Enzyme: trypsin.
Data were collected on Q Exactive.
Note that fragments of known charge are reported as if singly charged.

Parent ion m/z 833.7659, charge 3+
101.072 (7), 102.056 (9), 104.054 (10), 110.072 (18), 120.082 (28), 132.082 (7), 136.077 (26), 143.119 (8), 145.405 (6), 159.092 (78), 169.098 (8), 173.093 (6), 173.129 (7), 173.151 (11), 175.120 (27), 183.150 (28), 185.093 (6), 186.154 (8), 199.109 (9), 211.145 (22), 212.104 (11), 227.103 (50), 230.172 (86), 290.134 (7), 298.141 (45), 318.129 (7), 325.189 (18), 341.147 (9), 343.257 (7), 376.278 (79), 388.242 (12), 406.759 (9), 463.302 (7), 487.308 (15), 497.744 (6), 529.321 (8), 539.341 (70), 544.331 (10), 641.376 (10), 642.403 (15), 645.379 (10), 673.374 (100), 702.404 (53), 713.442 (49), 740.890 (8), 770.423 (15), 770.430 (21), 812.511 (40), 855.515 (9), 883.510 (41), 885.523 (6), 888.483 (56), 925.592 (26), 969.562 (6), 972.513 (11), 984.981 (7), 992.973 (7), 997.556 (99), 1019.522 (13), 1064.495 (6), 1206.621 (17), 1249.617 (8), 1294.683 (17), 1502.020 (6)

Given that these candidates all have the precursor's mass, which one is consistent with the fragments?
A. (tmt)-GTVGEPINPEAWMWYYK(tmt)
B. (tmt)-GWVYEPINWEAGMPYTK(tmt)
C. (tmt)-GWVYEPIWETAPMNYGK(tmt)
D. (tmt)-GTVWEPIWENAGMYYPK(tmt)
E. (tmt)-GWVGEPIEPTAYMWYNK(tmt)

(tmt)-GTVGEPINPEAWMWYYK(tmt), choice A.

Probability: 99%
Explained peaks:
102.056  immonium E
104.054  immonium M
136.077  immonium Y
159.092  immonium W
183.150  internal PI-CO
199.109  internal EP-CO
211.145  internal PI
212.104  internal NP
227.103  internal EP
230.172  cleaved tag
290.134  internal WM-CO
298.141  internal PEA
318.129  internal WM
325.189  internal PIN
341.147  internal NPE
376.278  y1
388.242  b2
487.308  b3
539.341  y2
544.331  b4
645.379  a5
673.374  b5
702.404  y3
770.423  b6
855.515  a7
883.510  b7
888.483  y4
969.562  a8
997.556  b8
1019.522  y5
1206.621  b10-NH3
1294.683  b11